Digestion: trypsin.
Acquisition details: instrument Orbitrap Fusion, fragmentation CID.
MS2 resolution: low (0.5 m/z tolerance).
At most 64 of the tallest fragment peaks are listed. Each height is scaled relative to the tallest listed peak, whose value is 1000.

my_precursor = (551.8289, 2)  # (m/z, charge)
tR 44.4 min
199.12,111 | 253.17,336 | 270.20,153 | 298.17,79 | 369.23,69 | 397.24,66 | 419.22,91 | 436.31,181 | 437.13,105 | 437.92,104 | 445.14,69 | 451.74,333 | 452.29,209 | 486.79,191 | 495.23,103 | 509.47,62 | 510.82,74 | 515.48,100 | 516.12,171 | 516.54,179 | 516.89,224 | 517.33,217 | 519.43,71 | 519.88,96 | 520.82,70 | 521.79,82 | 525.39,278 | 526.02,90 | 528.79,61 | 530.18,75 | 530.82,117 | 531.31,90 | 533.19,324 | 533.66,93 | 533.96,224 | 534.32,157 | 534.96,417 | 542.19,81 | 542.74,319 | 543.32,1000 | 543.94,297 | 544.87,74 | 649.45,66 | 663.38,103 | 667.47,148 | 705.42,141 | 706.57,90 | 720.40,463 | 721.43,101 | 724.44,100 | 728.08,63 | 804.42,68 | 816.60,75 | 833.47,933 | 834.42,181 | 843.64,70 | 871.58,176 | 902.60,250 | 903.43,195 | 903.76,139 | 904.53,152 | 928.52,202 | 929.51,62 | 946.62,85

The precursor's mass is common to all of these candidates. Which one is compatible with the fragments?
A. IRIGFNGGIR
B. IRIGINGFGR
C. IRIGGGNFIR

B, namely IRIGINGFGR.

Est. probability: 99%
Peak assignments: 436.31 y4; 663.38 y6; 720.40 y7; 833.47 y8; 270.20 b2; 667.47 b6; 724.44 b7; 871.58 b8; 928.52 b9; 419.22 y4-NH3; 816.60 y8-NH3; 253.17 b2-NH3; 649.45 b6-H2O; 525.39 a5; 543.32 p-H2O++; 721.43 y7 13C; 834.42 y8 13C; 929.51 b9 13C